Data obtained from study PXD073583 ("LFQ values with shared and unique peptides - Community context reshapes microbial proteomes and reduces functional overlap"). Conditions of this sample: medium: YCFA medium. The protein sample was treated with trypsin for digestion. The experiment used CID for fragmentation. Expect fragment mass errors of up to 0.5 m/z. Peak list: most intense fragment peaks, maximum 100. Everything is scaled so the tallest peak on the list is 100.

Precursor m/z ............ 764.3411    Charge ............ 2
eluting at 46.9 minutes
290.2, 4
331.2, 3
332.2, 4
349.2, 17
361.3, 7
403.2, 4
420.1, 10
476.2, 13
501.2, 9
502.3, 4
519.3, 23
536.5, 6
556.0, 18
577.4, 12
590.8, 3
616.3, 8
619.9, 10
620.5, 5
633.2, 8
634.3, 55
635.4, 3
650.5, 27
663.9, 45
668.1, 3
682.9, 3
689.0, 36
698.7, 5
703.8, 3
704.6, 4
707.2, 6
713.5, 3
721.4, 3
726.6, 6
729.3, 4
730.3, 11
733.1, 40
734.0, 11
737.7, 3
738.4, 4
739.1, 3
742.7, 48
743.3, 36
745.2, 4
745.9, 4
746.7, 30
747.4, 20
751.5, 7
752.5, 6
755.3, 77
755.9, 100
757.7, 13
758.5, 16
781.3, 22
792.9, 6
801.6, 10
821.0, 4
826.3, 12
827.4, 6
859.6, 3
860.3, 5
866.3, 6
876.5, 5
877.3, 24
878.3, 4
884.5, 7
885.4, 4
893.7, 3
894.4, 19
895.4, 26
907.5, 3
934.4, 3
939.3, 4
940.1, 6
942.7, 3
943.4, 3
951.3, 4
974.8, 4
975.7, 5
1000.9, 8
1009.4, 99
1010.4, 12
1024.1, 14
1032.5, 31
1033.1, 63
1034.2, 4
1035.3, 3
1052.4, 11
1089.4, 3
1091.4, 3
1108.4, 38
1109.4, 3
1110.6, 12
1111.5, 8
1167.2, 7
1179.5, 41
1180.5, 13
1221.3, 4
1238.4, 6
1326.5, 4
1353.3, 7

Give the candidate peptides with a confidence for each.
#1 NSFAVNNFGTDADR 90%

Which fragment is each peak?
290.2 y2
331.2 b3-H2O
332.2 b3-NH3
349.2 b3
361.3 y3
403.2 b4-NH3
420.1 b4
476.2 y4
501.2 b5-H2O
519.3 b5
577.4 y5
616.3 b6-NH3
633.2 b6
634.3 y6
635.4 y6 iso1
663.9 y12++
729.3 b7-H2O
730.3 b7-NH3
747.4 b7
755.3 precursor-H2O++
781.3 y7
876.5 b8-H2O
877.3 b8-NH3 or y8-H2O
894.4 b8
895.4 y8
934.4 b9-NH3
951.3 b9
1009.4 y9
1010.4 y9 iso1
1052.4 b10
1091.4 y10-NH3
1108.4 y10
1109.4 y10 iso1
1179.5 y11
1180.5 y11 iso1
1238.4 b12
1326.5 y12

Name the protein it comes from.
Repeat domain-containing protein (SAMN02745229_01142, A0A1M5WS57, Butyrivibrio fibrisolvens), residues 194 to 207.

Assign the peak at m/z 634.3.
The peak at m/z 634.3 comes from y6, that is, the last 6 residues (GTDADR), charge 1+.

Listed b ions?
b3, b4, b5, b6, b7, b8, b9, b10 and b12.

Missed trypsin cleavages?
No site was missed.